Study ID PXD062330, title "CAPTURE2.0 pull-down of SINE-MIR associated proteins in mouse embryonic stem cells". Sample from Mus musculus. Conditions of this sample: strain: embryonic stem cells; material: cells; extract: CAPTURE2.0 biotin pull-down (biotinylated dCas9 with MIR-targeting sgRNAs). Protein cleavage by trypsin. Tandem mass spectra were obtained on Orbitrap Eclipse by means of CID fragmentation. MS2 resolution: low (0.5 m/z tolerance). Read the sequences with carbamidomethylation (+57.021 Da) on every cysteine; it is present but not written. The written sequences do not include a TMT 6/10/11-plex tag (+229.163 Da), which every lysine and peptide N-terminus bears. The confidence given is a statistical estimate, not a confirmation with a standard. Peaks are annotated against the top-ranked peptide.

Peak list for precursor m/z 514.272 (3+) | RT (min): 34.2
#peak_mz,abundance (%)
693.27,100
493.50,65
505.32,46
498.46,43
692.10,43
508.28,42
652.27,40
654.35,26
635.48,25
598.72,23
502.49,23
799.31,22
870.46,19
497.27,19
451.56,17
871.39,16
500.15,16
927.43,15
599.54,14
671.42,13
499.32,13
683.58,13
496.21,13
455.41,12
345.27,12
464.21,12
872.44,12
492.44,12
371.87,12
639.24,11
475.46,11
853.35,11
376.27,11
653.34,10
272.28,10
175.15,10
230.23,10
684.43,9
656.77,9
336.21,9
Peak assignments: 175.15: y(1) | 272.28: y(2) | 671.42: y(6) | 336.21: y(6)²⁺ | 371.87: y(7)²⁺ | 598.72: y(11)²⁺ | 508.28: b(2) | 652.27: b(4) | 799.31: b(5) | 870.46: b(6) | 927.43: b(7) | 464.21: b(7)²⁺ | 635.48: b(10)²⁺ | 497.27: y(4)-H2O | 654.35: y(6)-NH3 | 455.41: b(7)-H2O²⁺ | 345.27: b(1) or y(10)³⁺ | 653.34: b(4) M+1
Rank 1: DYSGFAGVSRPR
Confidence in the match: near certain, 99%
Calculated mass: 1539.7997 Da; Bonds covered: 8 of 11; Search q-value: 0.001; Organism: Mus musculus; Observed mass: 1539.794 Da; Order taken from the database: S3-G4, V8-R10